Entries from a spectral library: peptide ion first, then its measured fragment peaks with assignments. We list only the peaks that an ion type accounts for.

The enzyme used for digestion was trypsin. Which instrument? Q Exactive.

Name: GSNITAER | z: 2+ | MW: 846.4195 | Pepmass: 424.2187
mass/charge | relative abundance | Ion
102.055 | 3 | E immonium
127.050 | 7 | b2-H2O
145.061 | 11 | b2
145.097 | 5 | internal TA-CO
158.093 | 5 | y1-NH3
173.092 | 7 | internal TA
175.119 | 45 | y1
184.072 | 3 | internal SN-H2O
200.140 | 14 | internal NI-CO
201.087 | 6 | internal AE
202.083 | 2 | internal SN
228.134 | 3 | internal NI
241.093 | 7 | b3-H2O
259.104 | 6 | b3
287.135 | 9 | y2-NH3
304.162 | 5 | y2
358.174 | 4 | y3-NH3
375.199 | 42 | y3
459.218 | 4 | y4-NH3
476.248 | 100 | y4
589.333 | 26 | y5
686.348 | 10 | y6-NH3
703.369 | 14 | y6
Confidence: 99%

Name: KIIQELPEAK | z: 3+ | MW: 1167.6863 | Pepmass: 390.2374
mass/charge | relative abundance | Ion
101.070 | 9 | Q immonium
102.056 | 25 | E immonium
129.103 | 96 | y1-H2O
130.087 | 18 | y1-NH3
147.113 | 25 | y1
200.140 | 9 | y2-H2O
201.124 | 40 | y2-NH3
214.192 | 6 | a2
218.150 | 68 | y2
224.176 | 6 | b2-H2O
233.166 | 8 | b4-H2O^2+
242.187 | 6 | b2
298.141 | 29 | internal PEA
327.278 | 6 | a3
329.183 | 27 | y3-H2O
337.260 | 6 | b3-H2O
347.193 | 12 | y3
355.270 | 15 | b3
371.194 | 15 | internal IQE
444.247 | 100 | y4
466.305 | 9 | b4-NH3
483.331 | 7 | b4
584.375 | 8 | a5
595.345 | 10 | b5-NH3
612.374 | 12 | b5
Confidence: 99%

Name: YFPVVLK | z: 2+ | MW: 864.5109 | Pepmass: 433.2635
mass/charge | relative abundance | Ion
120.081 | 50 | F immonium
129.102 | 11 | y1-H2O
130.087 | 5 | y1-NH3
136.076 | 100 | Y immonium
147.113 | 12 | y1
169.134 | 22 | internal PV-CO
197.129 | 43 | internal PV
199.144 | 2 | internal VV
260.197 | 15 | y2
278.196 | 4 | y5^2+
283.144 | 29 | a2
296.198 | 33 | internal PVV
359.266 | 10 | y3
409.281 | 3 | internal PVVL
458.334 | 4 | y4
555.387 | 13 | y5
Confidence: 99%

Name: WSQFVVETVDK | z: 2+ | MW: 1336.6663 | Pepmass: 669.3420
mass/charge | relative abundance | Ion
101.070 | 25 | Q immonium
120.081 | 19 | F immonium
129.102 | 10 | y1-H2O
147.113 | 5 | y1
159.092 | 100 | W immonium
201.123 | 5 | internal TV
262.140 | 23 | y2
330.166 | 7 | internal VET
361.209 | 7 | y3
462.255 | 21 | y4
573.285 | 6 | y5-H2O
690.363 | 14 | y6
789.432 | 12 | y7
Confidence: 99%

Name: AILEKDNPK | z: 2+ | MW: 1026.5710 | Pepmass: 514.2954
mass/charge | relative abundance | Ion
129.103 | 32 | y1-H2O
130.087 | 8 | y1-NH3
147.112 | 6 | y1
157.134 | 100 | a2
185.129 | 29 | b2
244.166 | 8 | y2
473.238 | 10 | y4
601.331 | 16 | y5
730.380 | 14 | y6
843.458 | 32 | y7
Confidence: 99%

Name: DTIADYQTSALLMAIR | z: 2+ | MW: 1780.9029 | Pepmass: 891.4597
mass/charge | relative abundance | Ion
136.076 | 39 | Y immonium
157.133 | 9 | internal IA-CO
175.119 | 45 | y1
185.128 | 13 | internal IA
187.144 | 8 | internal TI-CO
189.087 | 19 | a2
197.128 | 4 | internal TI-H2O
199.071 | 22 | b2-H2O
212.103 | 3 | internal QT-H2O
215.139 | 5 | internal TI
217.082 | 43 | b2
230.113 | 3 | internal QT
271.176 | 5 | y2-NH3
272.160 | 4 | internal SAL
288.202 | 9 | y2
292.129 | 13 | internal YQ
300.155 | 20 | internal IAD
312.156 | 72 | b3-H2O
330.166 | 22 | b3
359.242 | 23 | y3
401.202 | 10 | b4
473.257 | 3 | y4-NH3
490.280 | 20 | y4
516.231 | 7 | b5
603.366 | 26 | y5
661.286 | 3 | b6-H2O
716.446 | 11 | y6
787.484 | 21 | y7
874.519 | 54 | y8
975.566 | 100 | y9
1085.611 | 6 | y10-H2O
1086.596 | 13 | y10-NH3
1103.625 | 83 | y10
1266.687 | 73 | y11
1381.715 | 81 | y12
1435.729 | 4 | y13-NH3
1452.749 | 56 | y13
Confidence: 99%